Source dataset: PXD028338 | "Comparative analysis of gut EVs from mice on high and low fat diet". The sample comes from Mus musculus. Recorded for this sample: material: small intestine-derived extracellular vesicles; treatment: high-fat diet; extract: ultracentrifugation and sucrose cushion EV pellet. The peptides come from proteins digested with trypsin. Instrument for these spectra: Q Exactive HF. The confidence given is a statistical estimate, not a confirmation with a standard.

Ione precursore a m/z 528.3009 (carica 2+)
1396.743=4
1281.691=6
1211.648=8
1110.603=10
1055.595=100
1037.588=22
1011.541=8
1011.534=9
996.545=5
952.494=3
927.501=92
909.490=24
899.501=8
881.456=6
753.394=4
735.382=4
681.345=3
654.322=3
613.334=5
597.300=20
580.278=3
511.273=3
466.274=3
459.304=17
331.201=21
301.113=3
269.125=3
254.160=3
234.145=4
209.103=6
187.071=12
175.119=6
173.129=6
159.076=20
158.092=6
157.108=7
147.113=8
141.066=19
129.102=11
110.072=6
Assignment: RPEVDGVRK 99%
PTMs: none
Formula: C44H78N16O14
Calculated mass: 1054.5883 Da
Precursor error: -1.0 ppm
Source protein: Putative hydrolase DDAH2 (Ddah2, Q99LD8)
Position in protein: 97-105
Marked peaks: prec at 1055.595, b8 at 909.490, b5 at 597.300, y4 at 459.304, y1-H2O at 129.102, y1 at 147.113, y8 at 899.501, b7-H2O at 735.382, b7 at 753.394, b2 at 254.160, b5-NH3 at 580.278, b6 at 654.322